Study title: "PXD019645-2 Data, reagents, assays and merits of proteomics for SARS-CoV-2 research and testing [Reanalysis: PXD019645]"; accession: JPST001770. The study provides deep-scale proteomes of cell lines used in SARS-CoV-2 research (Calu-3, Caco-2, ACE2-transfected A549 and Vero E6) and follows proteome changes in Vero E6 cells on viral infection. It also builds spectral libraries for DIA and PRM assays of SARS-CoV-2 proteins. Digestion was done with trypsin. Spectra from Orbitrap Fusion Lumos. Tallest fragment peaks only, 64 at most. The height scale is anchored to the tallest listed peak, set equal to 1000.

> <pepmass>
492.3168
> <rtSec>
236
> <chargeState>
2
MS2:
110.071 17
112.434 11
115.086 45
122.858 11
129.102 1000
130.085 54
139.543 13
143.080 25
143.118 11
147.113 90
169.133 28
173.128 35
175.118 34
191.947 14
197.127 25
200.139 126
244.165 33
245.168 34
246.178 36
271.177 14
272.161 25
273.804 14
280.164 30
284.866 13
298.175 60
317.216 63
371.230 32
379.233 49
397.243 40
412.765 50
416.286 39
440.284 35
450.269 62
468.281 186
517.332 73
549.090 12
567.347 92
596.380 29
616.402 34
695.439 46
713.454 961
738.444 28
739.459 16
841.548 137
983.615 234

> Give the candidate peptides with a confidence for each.
AAKPVTVAVK
Match confidence: 99%

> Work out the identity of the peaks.
129.102 is y1-H2O | 713.454 is y7 | 983.615 is prec | 468.281 is int PVTVA | 841.548 is y8 | 200.139 is int AK | 567.347 is int PVTVAV | 147.113 is y1 | 517.332 is y5 | 317.216 is y3 | 450.269 is b5-NH3 | 298.175 is int PVT | 130.085 is y1-NH3 | 412.765 is y8-NH3^2 | 695.439 is y7-H2O | 115.086 is a2 | 397.243 is int PVTV | 416.286 is y4 | 246.178 is y2 | 616.402 is y6 | 371.230 is int VTVA | 280.164 is int PVT-H2O | 738.444 is b8 | 169.133 is int PV-CO | 143.080 is b2 | 272.161 is int TVA | 197.127 is int PV | 271.177 is b3

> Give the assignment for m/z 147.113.
The ion y1 gives the peak at m/z 147.113; it corresponds to the last residue (K), charge 1+.